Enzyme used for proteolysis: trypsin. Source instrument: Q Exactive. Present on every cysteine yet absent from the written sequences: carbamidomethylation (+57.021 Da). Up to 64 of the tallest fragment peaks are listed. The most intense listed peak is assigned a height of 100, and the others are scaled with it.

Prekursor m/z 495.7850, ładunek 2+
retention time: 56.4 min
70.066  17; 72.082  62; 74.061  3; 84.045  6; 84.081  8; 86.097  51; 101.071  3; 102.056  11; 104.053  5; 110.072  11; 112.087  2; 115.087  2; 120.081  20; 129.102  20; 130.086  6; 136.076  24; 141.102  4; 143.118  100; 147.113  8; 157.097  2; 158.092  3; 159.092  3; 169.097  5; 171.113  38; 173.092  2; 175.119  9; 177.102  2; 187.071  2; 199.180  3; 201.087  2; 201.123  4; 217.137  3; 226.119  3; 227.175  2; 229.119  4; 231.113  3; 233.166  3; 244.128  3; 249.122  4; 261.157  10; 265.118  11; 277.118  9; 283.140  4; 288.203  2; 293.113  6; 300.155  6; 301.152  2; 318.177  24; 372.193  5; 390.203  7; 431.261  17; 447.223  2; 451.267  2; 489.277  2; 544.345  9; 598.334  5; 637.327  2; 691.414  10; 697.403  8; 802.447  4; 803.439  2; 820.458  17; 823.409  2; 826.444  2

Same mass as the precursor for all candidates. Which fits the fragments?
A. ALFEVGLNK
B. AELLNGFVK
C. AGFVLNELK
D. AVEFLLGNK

The answer is D. The counts of b and y ions that match are 3 for A, 2 for B, 1 for C and 10 for D.

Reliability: near certain, 99%
Assigned peaks:
  143.118 a2
  72.082 imm V
  86.097 imm L/I
  171.113 b2
  318.177 y3
  129.102 y1-H2O
  120.081 imm F
  820.458 y7
  431.261 y4
  102.056 imm E
  691.414 y6
  261.157 y2
  544.345 y5
  277.118 EF internal
  147.113 y1
  84.081 imm K-NH3
  390.203 EFL internal
  130.086 y1-NH3
  84.045 imm E-H2O
  300.155 b3
  372.193 EFL-H2O internal
  802.447 y7-H2O
  229.119 VE internal
  201.123 VE-CO internal
  249.122 EF-CO internal
  244.128 y2-NH3
  199.180 LL-CO internal
  301.152 y3-NH3
  826.444 b8-H2O
  227.175 LL internal
  447.223 b4